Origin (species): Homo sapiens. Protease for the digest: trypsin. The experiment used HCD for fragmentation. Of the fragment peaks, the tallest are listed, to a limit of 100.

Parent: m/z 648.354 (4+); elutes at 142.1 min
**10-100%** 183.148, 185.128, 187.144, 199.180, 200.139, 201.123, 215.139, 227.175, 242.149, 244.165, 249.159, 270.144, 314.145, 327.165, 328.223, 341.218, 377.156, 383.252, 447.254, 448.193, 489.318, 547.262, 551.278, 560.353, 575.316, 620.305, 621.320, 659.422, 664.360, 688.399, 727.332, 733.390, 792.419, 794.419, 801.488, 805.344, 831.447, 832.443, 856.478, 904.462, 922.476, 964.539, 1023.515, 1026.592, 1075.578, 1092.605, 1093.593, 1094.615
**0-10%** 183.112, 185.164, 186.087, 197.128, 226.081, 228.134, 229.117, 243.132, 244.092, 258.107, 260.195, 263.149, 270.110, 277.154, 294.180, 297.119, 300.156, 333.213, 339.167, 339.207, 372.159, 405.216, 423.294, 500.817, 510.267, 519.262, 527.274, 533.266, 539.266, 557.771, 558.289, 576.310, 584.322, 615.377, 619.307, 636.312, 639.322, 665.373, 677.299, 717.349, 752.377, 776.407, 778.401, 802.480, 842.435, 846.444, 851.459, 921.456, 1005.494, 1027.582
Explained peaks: 333.213 = y3 | 447.254 = y4 | 575.316 = y5 | 688.399 = y6 | 801.488 = y7 | 964.539 = y8 | 1092.605 = y9 | 227.175 = b2 | 328.223 = b3 | 558.289 = y5-NH3 | 1075.578 = y9-NH3 | 423.294 = b4-H2O | 199.180 = a2 | 314.145 = internal QNA | 405.216 = internal QYL
Interpretation: IITITGTQDQIQNAQYLLQNSVK picked at isotope +1 (confidence 0.90)
Formula: C113H189N31O38
Calculated mass: 2588.3810 Da
Matched intensity: 30%
Backbone bonds with an ion: 9 of 22
Protein match: Heterogeneous nuclear ribonucleoprotein K (HNRNPK, P61978)